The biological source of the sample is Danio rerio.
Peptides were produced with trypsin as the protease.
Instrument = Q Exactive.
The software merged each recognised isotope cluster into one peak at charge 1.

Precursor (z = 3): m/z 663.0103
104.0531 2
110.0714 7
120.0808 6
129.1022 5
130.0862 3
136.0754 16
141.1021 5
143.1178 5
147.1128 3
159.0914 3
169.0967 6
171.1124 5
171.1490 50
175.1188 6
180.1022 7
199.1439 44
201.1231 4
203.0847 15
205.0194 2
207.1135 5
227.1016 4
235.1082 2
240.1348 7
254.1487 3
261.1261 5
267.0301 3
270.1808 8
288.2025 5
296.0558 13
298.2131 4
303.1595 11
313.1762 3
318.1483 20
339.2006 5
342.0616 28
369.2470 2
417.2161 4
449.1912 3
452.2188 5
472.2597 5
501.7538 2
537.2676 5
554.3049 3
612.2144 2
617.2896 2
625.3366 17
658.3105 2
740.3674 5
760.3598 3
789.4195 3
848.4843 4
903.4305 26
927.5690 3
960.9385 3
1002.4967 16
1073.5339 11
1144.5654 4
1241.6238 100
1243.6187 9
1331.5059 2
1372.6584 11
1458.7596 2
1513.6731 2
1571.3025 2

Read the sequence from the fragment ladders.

Since the precursor at m/z 663.0103 has charge 3+, its neutral mass is 1986.009 Da.

y series | from C-terminus | start H2O + H+ (19.018):
y1 175.1188: +156.1010 = R
y2 288.2025: +113.0837 = L/I
y4 554.3049: +266.1024 = perhaps E + H (order unknown)
y5 625.3366: +71.0317 = A
y6 740.3674: +115.0308 = D
y7 903.4305: +163.0631 = Y
y8 1002.4967: +99.0662 = V
y9 1073.5339: +71.0372 = A
y10 1144.5654: +71.0315 = A
y11 1241.6238: +97.0584 = P
y12 1372.6584: +131.0346 = M
From the last y ion to the whole peptide (MH+): 614.36 = an open gap

b series, read from the N-terminus, starting from a proton (1.007):
b2 199.1439: +198.1366 = tentatively V + V
b3 298.2131: +99.0692 = V

From b 298.2131, y 1372.6584 and the neutral mass: 317.15 = an open gap

Result: <198.1366>V<317.15>MPAAVYDA<266.1024>LR, incomplete where a mass is shown. Each L may be isoleucine.

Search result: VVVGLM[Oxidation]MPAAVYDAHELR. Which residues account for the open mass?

- VV: calculated 198.137, observed 198.1366
- GLM[Oxidation]: calculated 317.141, observed 317.15
- HE: calculated 266.102, observed 266.1024
Calculated mass 1986.007 Da; observed 1986.009 Da.

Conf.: 0.90
Alternative assignments: VVVGLMM[Oxidation]PAAVYDAHELR (0.05)
Annotated peaks, taking the likeliest candidate: 175.12 (y1) | 288.20 (y2) | 554.30 (y4) | 625.34 (y5) | 313.18 (y5(2+)) | 740.37 (y6) | 903.43 (y7) | 452.22 (y7(2+)) | 1002.50 (y8) | 501.75 (y8(2+)) | 1073.53 (y9) | 537.27 (y9(2+)) | 1144.57 (y10) | 1241.62 (y11) | 1372.66 (y12) | 760.36 (y13(2+)) | 199.14 (b2) | 298.21 (b3) | 171.15 (a2) | 141.10 (internal PA-28) | 143.12 (internal GL-28) | 169.10 (internal PA) | 171.11 (internal GL) | 240.13 (internal PAA) | 261.13 (internal LM[Oxidation]) | 270.18 (internal VGL) | 318.15 (internal GLM[Oxidation]) | 339.20 (internal PAAV) | 369.25 (internal VVGL) | 417.22 (internal VGLM[Oxidation]) | 449.19 (internal GLM[Oxidation]M) | 617.29 (internal PAAVYD) | 104.05 (Imm-M) | 110.07 (Imm-H) | 136.08 (Imm-Y)